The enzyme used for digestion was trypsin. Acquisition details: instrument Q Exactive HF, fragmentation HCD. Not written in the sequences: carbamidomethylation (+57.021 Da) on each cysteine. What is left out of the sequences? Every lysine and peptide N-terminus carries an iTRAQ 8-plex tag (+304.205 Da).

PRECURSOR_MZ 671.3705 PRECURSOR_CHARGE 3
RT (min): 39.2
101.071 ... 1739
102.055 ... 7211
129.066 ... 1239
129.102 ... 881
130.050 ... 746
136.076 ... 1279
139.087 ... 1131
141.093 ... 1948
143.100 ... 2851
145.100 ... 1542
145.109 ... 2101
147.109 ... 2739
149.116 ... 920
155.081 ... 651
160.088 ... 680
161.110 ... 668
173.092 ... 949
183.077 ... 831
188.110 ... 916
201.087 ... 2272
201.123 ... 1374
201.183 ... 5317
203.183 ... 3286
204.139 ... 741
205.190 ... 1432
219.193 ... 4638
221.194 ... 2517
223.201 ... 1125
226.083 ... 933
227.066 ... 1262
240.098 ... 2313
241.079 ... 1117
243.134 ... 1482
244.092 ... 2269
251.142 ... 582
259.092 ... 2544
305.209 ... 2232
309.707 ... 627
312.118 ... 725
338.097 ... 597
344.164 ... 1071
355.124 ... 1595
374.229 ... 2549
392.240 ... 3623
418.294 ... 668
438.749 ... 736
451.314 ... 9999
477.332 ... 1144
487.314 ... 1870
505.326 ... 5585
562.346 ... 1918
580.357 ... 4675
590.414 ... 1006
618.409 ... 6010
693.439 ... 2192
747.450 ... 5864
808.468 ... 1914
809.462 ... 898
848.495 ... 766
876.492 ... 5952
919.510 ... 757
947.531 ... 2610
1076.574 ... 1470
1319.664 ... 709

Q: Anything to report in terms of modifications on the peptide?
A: Nope.

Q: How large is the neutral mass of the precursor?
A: Taking the proton mass 1.00728 off the m/z and then multiplying by 3 gives 2011.090 Da.

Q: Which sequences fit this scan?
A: SLLEEAEQDLEK
Estimated confidence: very strong

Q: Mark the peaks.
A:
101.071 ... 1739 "Imm-Q"
102.055 ... 7211 "Imm-E"
129.066 ... 1239 "unassigned"
129.102 ... 881 "unassigned"
130.050 ... 746 "unassigned"
136.076 ... 1279 "unassigned"
139.087 ... 1131 "unassigned"
141.093 ... 1948 "unassigned"
143.100 ... 2851 "unassigned"
145.100 ... 1542 "unassigned"
145.109 ... 2101 "unassigned"
147.109 ... 2739 "unassigned"
149.116 ... 920 "unassigned"
155.081 ... 651 "unassigned"
160.088 ... 680 "unassigned"
161.110 ... 668 "unassigned"
173.092 ... 949 "int(EA-CO)"
183.077 ... 831 "int(EA-H2O)"
188.110 ... 916 "unassigned"
201.087 ... 2272 "int(EA)"
201.123 ... 1374 "unassigned"
201.183 ... 5317 "unassigned"
203.183 ... 3286 "unassigned"
204.139 ... 741 "unassigned"
205.190 ... 1432 "unassigned"
219.193 ... 4638 "unassigned"
221.194 ... 2517 "unassigned"
223.201 ... 1125 "unassigned"
226.083 ... 933 "unassigned"
227.066 ... 1262 "unassigned"
240.098 ... 2313 "unassigned"
241.079 ... 1117 "int(EE-H2O)"
243.134 ... 1482 "int(LE)"
244.092 ... 2269 "int(QD)"
251.142 ... 582 "unassigned"
259.092 ... 2544 "int(EE)"
305.209 ... 2232 "whole tag"
309.707 ... 627 "unassigned"
312.118 ... 725 "unassigned"
338.097 ... 597 "unassigned"
344.164 ... 1071 "unassigned"
355.124 ... 1595 "unassigned"
374.229 ... 2549 "unassigned"
392.240 ... 3623 "b1"
418.294 ... 668 "unassigned"
438.749 ... 736 "unassigned"
451.314 ... 9999 "y1"
477.332 ... 1144 "a2"
487.314 ... 1870 "b2-H2O"
505.326 ... 5585 "b2"
562.346 ... 1918 "y2-H2O"
580.357 ... 4675 "y2"
590.414 ... 1006 "a3"
618.409 ... 6010 "b3"
693.439 ... 2192 "y3"
747.450 ... 5864 "b4"
808.468 ... 1914 "y4"
809.462 ... 898 "unassigned"
848.495 ... 766 "a5"
876.492 ... 5952 "b5"
919.510 ... 757 "unassigned"
947.531 ... 2610 "b6"
1076.574 ... 1470 "b7"
1319.664 ... 709 "b9"

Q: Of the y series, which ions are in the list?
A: y1, y2, y3 and y4.

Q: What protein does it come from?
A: Band 7 domain-containing protein (MAE_36860, B0JNS8), residues 160 to 171.